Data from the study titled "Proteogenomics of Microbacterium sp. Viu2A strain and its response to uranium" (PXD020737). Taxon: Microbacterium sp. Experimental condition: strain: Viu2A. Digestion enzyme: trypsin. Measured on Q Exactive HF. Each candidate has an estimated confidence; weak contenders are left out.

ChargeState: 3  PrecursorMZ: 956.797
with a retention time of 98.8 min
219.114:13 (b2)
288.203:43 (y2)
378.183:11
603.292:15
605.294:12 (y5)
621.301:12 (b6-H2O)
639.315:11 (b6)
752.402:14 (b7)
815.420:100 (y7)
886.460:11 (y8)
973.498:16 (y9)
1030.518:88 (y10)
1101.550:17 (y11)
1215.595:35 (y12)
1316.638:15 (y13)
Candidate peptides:
1. AFFTTAISAEGQDAAATNAGSAPISDDLR [0.90]
Intensity explained: 94% | Cleavages seen: 12 of 28